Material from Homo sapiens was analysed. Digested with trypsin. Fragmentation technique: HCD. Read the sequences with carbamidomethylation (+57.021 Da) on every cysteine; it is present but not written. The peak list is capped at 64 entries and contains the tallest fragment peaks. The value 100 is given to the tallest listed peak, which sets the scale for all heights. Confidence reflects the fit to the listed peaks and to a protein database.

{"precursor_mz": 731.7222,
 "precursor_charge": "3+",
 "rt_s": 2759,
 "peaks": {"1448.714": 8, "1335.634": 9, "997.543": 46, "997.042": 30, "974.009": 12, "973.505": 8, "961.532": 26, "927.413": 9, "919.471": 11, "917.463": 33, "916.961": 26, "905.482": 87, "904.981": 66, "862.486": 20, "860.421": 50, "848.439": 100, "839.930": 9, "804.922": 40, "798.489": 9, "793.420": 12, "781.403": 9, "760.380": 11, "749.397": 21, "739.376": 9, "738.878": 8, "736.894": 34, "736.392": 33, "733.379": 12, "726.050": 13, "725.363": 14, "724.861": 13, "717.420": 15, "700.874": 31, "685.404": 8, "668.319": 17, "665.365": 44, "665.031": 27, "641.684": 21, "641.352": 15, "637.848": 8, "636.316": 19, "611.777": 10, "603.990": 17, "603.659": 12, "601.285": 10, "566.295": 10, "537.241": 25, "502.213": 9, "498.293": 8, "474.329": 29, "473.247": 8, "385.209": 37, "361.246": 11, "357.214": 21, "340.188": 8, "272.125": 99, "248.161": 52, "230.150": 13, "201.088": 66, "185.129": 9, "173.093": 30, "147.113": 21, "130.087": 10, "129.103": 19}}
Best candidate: AEALLSHAPRLDSDGADLLTK (very strong, 99%)
Modifications: none
Formula: C94H157N27O33
Calculated mass: 2192.1437 Da
Intensity explained: 81%
Backbone bonds with an ion: 13 of 20
From protein: Cyclin-dependent kinase 16 (CDK16, Q00536)
Neutral mass: 2192.145 Da
Residues the ladder does not order: A1-E2, P9-D12, S13-D14, G15-D17
Fragment assignments: 848.44 -> y16++ | 272.13 -> b3 | 905.48 -> y17++ isotope | 201.09 -> b2 | 904.98 -> y17++ | 248.16 -> y2 | 860.42 -> b17++ | 997.54 -> y19++ isotope | 665.37 -> y19+++ isotope | 804.92 -> y15++ | 385.21 -> b4 | 736.89 -> y14++ isotope | 917.46 -> b18++ isotope | 736.39 -> y14++ | 700.87 -> y13++ | 997.04 -> y19++ | 173.09 -> a2 | 474.33 -> y4 | 665.03 -> y19+++ | 961.53 -> y18++ | 916.96 -> b18++ | 147.11 -> y1 | 357.21 -> a4 | 641.68 -> y18+++ isotope | 129.10 -> y1-H2O | 641.35 -> y18+++ | 717.42 -> y7 | 726.05 -> precursor-NH3+++ | 230.15 -> y2-H2O | 793.42 -> b8 | 974.01 -> b19++ isotope | 919.47 -> y9 | 361.25 -> y3 | 130.09 -> y1-NH3 | 185.13 -> internal-AL | 739.38 -> b14++ isotope | 839.93 -> y16-NH3++ | 973.51 -> b19++ | 738.88 -> b14++ | 637.85 -> b12++ | 498.29 -> b5